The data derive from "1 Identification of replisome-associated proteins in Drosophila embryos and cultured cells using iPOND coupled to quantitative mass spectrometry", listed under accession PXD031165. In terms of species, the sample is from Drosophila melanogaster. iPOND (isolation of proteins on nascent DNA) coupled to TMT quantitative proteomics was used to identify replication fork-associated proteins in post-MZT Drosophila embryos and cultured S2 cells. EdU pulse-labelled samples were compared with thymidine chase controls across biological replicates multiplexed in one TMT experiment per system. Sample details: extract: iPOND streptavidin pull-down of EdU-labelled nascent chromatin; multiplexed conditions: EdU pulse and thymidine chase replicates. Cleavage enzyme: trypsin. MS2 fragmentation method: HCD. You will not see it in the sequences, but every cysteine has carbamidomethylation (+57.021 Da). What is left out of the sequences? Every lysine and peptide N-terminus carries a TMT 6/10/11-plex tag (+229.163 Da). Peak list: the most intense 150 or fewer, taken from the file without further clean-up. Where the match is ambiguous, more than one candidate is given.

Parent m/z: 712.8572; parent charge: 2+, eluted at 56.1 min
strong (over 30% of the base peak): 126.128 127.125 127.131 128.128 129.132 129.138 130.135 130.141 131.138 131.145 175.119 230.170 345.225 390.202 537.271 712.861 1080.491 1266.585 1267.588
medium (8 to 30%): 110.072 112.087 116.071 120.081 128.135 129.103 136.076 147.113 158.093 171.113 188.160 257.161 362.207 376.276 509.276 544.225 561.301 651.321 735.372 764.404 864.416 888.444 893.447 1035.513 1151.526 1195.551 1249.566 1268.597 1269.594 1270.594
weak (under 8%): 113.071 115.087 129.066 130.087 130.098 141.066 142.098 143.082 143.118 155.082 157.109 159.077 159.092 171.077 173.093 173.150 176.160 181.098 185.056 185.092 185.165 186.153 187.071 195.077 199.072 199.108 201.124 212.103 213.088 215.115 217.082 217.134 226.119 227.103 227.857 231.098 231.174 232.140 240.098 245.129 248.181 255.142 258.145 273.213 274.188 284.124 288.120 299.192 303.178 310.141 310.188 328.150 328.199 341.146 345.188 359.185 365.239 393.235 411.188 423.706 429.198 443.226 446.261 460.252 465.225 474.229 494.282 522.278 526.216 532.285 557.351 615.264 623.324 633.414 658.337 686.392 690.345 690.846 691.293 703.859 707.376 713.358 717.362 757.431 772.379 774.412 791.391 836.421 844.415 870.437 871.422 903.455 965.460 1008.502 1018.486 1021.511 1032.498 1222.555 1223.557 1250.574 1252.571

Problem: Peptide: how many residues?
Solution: The peptide is 10 residues long.

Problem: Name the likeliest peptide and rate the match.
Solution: CFPTETDAVR [99%]

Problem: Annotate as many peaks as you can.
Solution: 175.119 -> y1+ +R | 274.188 -> y2+ +V | 345.225 -> y3+ +A | 460.252 -> y4+ +D | 561.301 -> y5+ +T | 690.345 -> y6+ +E | 791.391 -> y7+ +T | 888.444 -> y8+ +P | 1035.513 -> y9+ +F | 390.202 -> b1+ +C | 537.271 -> b2+ +F | 735.372 -> b4+ +PT | 864.416 -> b5+ +E | 965.460 -> b6+ +T | 1080.491 -> b7+ +D | 1151.526 -> b8+ +A | 157.109 -> y1-H2O+ | 158.093 -> y1-NH3+ | 257.161 -> y2-NH3+ | 328.199 -> y3-NH3+ | 443.226 -> y4-NH3+ | 870.437 -> y8-H2O+ | 871.422 -> y8-NH3+ | 1018.486 -> y9-NH3+ | 717.362 -> b4-H2O+ | 362.207 -> a1+ | 509.276 -> a2+ | 707.376 -> a4+ | 836.421 -> a5+ | 703.859 -> prec-H2O++ | 712.861 -> prec++ | 143.118 -> AV-CO internal | 159.077 -> DA-CO internal | 171.113 -> AV internal | 181.098 -> PT-H2O internal | 187.071 -> DA internal | 199.072 -> TD-H2O internal | 199.108 -> PT internal | 213.088 -> TE-H2O internal | 217.082 -> TD internal | 217.134 -> FP-CO internal | 231.098 -> TE internal | 245.129 -> FP internal | 288.120 -> TDA internal | 310.141 -> PTE-H2O internal | 328.150 -> PTE internal | 429.198 -> PTET internal | 544.225 -> PTETD internal | 615.264 -> PTETDA internal | 112.087 -> imm(R-NH3) | 120.081 -> imm(F) | 230.170 -> intact tag | 126.128 -> reporter | 127.125 -> reporter | 127.131 -> reporter | 128.128 -> reporter | 128.135 -> reporter | 129.132 -> reporter | 129.138 -> reporter | 130.135 -> reporter | 130.141 -> reporter | 131.138 -> reporter | 131.145 -> reporter | 231.174 -> intact tag iso1 | 713.358 -> prec++ iso1

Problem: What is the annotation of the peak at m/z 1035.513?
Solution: m/z 1035.513 represents y9+, namely the last 9 residues (FPTETDAVR), charge 1+.

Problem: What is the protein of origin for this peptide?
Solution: Tyrosine--tRNA ligase, mitochondrial (TyrRS-m, Q9W107), residues 407 to 416.

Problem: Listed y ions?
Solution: y1, y2, y3, y4, y5, y6, y7, y8 and y9.

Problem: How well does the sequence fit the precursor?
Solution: From the calculated m/z, 712.8557, an error of +2.1 ppm follows.